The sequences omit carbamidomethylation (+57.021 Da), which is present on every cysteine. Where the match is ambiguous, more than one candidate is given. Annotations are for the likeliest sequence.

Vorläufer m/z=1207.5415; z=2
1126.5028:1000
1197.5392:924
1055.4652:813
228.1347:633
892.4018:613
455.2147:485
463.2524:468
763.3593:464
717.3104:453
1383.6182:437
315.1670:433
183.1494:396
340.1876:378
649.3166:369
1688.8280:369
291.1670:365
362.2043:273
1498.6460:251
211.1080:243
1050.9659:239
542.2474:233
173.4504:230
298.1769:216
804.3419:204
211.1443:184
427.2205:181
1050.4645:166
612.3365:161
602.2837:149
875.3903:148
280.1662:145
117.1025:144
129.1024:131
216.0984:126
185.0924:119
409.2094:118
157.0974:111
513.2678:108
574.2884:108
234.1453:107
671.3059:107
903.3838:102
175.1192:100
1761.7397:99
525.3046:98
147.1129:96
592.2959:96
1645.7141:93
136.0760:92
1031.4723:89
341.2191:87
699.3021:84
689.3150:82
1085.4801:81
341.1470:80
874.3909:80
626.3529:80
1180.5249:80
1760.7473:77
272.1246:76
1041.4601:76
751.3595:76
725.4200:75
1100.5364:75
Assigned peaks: y1 (147.11), y2 (234.15), y3 (291.17), y4 (362.20), y5 (463.25), y6 (592.30), y7 (649.32), y8 (763.36), y9 (892.40), y10 (1055.47), y11 (1126.50), y12 (1197.54), y13 (1383.62), y14 (1498.65), y15 (1645.71), y16 (1760.75), y19 2+ (1050.46), b2 (228.13), b3 (315.17), b5 (525.30), b9 (1031.47), y1-H2O (129.10), y6-H2O (574.29), y9-H2O (874.39), y19-H2O 2+ (1041.46), b2-NH3 (211.11), b7-H2O (751.36), int SP-CO (157.10), int PI-CO (183.15), int SP (185.09), int PI (211.14), int QS (216.10), int SPI-H2O (280.17), int SPI (298.18), int PIE (340.19), int SPIE (427.22), int PIED (455.21), int PIEDF (602.28), int PIEDFD (717.31), immonium Y (136.08), y19 2+ 13C (1050.97), y16 13C (1761.74)
Proposed sequence: VQSPIEDFDWAAYENGETAGSK, 99%
Mods: none
Calculated mass: 2413.0710 Da
Precursor mass error: -1.1 ppm
Intensity explained: 81%
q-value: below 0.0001
Order taken from the database: V1-Q2, P4-I5

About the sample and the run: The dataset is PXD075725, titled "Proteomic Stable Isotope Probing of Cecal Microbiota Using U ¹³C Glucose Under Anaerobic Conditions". Proteins extracted from anaerobic cultures, FASP trypsin digestion (30 kDa filters), desalted; 1 µg peptides on XSelect CSH C18 nanoLC, 90 min gradient, Orbitrap Fusion DDA, HCD MS2 at 30,000 resolution, 5 m/z isolation window. Sample details: organism: mouse cecal microbiota; treatment: 100% U-13C glucose labelling; medium: deoxygenated M9 medium with 0.3 g/L sodium thioglycolate; setting: anaerobic incubation. The proteins underwent trypsin digestion. Spectra from Orbitrap Fusion Lumos, fragmentation method HCD.